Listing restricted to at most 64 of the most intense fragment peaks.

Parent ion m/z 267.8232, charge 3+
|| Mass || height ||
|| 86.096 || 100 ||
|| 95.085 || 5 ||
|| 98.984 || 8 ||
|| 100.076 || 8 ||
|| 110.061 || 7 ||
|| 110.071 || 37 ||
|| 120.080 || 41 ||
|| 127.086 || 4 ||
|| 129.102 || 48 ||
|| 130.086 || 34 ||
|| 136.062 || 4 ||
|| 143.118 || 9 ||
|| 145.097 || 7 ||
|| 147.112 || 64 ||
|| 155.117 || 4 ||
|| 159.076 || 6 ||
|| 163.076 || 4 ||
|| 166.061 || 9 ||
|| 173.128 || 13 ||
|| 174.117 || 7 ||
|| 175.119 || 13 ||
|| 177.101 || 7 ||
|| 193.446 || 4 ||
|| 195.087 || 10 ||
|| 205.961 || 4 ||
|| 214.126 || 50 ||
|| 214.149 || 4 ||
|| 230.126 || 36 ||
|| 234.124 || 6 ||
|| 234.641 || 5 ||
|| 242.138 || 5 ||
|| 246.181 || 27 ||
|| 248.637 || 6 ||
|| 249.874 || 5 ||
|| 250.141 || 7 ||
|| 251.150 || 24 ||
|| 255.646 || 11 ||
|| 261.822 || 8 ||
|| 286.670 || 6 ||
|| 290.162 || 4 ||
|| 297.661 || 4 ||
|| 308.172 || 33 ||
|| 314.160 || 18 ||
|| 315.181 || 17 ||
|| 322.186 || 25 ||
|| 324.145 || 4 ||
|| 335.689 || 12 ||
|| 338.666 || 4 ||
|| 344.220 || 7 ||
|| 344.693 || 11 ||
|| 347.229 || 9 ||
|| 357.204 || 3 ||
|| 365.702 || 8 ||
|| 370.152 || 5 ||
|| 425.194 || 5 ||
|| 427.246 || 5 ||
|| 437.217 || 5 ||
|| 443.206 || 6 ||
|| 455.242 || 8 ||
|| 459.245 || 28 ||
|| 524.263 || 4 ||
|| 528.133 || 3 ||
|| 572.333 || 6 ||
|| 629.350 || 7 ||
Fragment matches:
| m/z | ion |
|---|---|
| 147.112 | y1 +K |
| 246.181 | y2 +V |
| 347.229 | y3 +T |
| 174.117 | y3^2 |
| 344.693 | y6^2 +HGF |
| 251.150 | b2 +IH |
| 308.172 | b3 +G |
| 455.242 | b4 +F |
| 129.102 | y1-H2O |
| 130.086 | y1-NH3 |
| 335.689 | y6-H2O^2 |
| 290.162 | b3-H2O |
| 427.246 | a4 |
| 261.822 | precursor-H2O^3 |
| 195.087 | HG internal |
| 443.206 | HGFT internal |
| 86.096 | Imm-L/I |
| 110.071 | Imm-H |
| 120.080 | Imm-F |
Rank 1: IHGFTVK
Confidence: confident
Not ruled out: none in contention
Modifications: none
Elemental formula: C38H60N10O9
Calculated mass: 800.4545 Da
Precursor error: -8.3 ppm
Explained intensity: 54%
Residues the ladder does not order: none

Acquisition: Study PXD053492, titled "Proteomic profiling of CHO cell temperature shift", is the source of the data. The material is from Cricetulus griseus. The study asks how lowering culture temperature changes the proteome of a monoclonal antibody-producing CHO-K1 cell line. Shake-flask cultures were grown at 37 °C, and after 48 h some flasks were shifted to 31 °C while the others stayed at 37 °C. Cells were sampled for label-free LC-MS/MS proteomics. The peptides come from proteins digested with trypsin. Spectra were acquired by HCD fragmentation; the instrument was Orbitrap Eclipse.